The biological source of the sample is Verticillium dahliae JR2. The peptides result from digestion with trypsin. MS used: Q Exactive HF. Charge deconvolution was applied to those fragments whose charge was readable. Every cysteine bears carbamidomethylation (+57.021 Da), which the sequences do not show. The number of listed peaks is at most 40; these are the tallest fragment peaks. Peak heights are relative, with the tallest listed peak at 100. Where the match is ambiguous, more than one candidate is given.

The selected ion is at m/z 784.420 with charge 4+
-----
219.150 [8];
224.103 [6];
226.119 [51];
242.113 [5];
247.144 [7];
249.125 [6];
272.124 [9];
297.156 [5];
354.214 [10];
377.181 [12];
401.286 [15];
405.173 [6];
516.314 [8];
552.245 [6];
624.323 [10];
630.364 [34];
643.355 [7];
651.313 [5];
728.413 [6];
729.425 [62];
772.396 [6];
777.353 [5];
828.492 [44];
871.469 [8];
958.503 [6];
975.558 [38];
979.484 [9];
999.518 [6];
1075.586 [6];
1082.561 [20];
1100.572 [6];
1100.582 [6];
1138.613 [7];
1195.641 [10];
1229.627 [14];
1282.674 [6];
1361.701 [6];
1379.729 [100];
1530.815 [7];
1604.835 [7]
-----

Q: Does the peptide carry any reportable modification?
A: None to report.

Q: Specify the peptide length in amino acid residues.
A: Peptide length = 28 residues.

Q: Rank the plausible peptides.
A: AAEPQKFVQTFVLAPQPSGYFVVNDILR
How sure: 99%

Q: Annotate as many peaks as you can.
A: 401.29 = y3 +ILR | 516.31 = y4 +D | 729.43 = y6 +VN | 828.49 = y7 +V | 975.56 = y8 +F | 1138.61 = y9 +Y | 1195.64 = y10 +G | 1282.67 = y11 +S | 1379.73 = y12 +P | 1604.84 = y14 +PQ | 272.12 = b3 +AAE | 772.40 = b7 | 871.47 = b8 +V | 999.52 = b9 +Q | 1100.57 = b10 +T | 624.32 = b11^2 +F | 1530.82 = b14 +VLA | 1082.56 = b10-H2O | 1229.63 = b11-H2O | 219.15 = internal FV-CO | 224.10 = internal PSG-H2O | 226.12 = internal PQ | 242.11 = internal PSG | 247.14 = internal FV | 249.13 = internal TF | 297.16 = internal APQ | 354.21 = internal PQK | 377.18 = internal QTF | 405.17 = internal PSGY | 552.25 = internal PSGYF | 651.31 = internal PSGYFV | 728.41 = internal PQKFVQ

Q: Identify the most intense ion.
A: Peak m/z 1379.729 -> y12: the last 12 residues (PSGYFVVNDILR), charge 1+.

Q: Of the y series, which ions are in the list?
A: y3, y4, y6, y7, y8, y9, y10, y11, y12 and y14.

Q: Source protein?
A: Uncharacterized protein (VDGE_05932, A0A444RZJ4), residues 1234 to 1261 (shared; other genes: 1).

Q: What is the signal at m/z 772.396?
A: That peak, m/z 772.396, is b7: the first 7 residues (AAEPQKF), charge 1+.